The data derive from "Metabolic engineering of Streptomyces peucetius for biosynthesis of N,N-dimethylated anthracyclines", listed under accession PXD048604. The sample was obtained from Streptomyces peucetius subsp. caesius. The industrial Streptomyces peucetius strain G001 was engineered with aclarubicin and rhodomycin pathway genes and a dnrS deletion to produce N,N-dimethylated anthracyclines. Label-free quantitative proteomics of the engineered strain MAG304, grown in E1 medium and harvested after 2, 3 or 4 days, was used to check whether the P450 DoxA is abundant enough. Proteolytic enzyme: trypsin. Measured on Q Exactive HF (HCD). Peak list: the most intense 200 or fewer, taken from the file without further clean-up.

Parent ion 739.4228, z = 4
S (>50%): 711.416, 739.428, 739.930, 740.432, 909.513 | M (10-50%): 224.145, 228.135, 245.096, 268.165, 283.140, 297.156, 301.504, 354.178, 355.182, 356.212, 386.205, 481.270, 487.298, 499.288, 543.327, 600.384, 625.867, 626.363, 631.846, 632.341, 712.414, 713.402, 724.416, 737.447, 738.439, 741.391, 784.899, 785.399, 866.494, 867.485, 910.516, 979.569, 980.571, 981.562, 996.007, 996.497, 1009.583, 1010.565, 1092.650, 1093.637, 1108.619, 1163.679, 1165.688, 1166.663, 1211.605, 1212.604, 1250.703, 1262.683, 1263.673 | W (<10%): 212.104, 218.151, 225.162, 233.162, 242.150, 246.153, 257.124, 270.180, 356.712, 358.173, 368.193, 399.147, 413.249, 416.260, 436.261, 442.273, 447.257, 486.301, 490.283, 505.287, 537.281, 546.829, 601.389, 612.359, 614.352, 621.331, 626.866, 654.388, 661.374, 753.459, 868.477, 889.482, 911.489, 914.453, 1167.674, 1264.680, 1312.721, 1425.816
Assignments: VAG internal (228.135), AGQ internal (257.124), PAV internal (268.165), b3-NH3 (283.140), QAP internal (297.156), PGQA internal (354.178), PGQA internal+i (355.182), y7^2 (356.212), y7^2+i (356.712), b4 (413.249), y4 (486.301), b10^2 (505.287), y5 (543.327), y6 (614.352), y13^2 (631.846), b6 (654.388), y7 (711.416), y7+i (712.414), b14^2 (713.402), b7 (753.459), y9 (909.513), y9+i (910.516), b10 (1009.583), y11 (1108.619), b12 (1165.688), y13 (1262.683), b13 (1312.721), b14 (1425.816)
Rank 1: KGNILQVAGQVGFLPAVPGQAPTPAGPTLR
Est. probability: 90%
PTMs: none
Molecular formula: C134H220N38O37
Monoisotopic mass: 2953.6502 Da
Precursor mass error: +4.0 ppm
Explained intensity: 34%
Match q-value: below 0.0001
Measured neutral mass: 2953.662 Da
Order not shown by the fragments: K1-I4, L5-Q6, A8-Q10, V11-G12, P15-V17, P18-G19, Q20-A21, P22-T23, P27-R30